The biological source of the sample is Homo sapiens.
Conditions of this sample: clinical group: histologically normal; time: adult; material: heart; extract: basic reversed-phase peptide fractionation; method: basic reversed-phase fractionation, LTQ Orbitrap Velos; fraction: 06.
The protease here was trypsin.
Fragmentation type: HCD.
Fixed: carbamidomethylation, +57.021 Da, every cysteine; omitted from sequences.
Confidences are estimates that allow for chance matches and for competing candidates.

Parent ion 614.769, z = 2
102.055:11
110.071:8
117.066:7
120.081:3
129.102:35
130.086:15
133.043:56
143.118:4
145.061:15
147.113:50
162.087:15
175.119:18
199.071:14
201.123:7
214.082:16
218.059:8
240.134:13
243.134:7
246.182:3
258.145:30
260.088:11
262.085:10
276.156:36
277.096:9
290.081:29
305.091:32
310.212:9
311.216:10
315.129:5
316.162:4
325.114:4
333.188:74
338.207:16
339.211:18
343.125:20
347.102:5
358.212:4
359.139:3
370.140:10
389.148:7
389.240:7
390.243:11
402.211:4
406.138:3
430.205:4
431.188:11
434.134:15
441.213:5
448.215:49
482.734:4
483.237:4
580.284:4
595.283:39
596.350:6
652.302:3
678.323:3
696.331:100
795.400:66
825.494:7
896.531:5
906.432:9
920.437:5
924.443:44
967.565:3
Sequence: SGCEVTFN[Deamidated]GTR 0.99
Elemental formula: C49H77N15O20S; Theoretical neutral mass: 1227.5190 Da; Share of listed intensity explained: 60%; Backbone bonds with an ion: 8 of 10; Source protein: Transmembrane protein 143 (TMEM143, Q96AN5); Order not shown by the fragments: S1-G2, G9-T10
Identified fragments:
- E immonium, 102.055
- a2+, 117.066
- F immonium, 120.081
- C(cam) immonium, 133.043
- b2+, 145.061
- y1+, 175.119
- int VT, 201.123
- int GC, 218.059
- int CE-CO, 262.085
- a3+, 277.096
- int CE, 290.081
- b3+, 305.091
- y3-NH3+, 316.162
- y3+, 333.188
- int GCE, 347.102
- int CEV, 389.148
- a4+, 406.138
- y4-H2O+, 430.205
- y4-NH3+, 431.188
- b4+, 434.134
- y4+, 448.215
- y5+, 595.283
- y6-H2O+, 678.323
- y6+, 696.331
- y7+, 795.400
- y8-H2O+, 906.432
- y8+, 924.443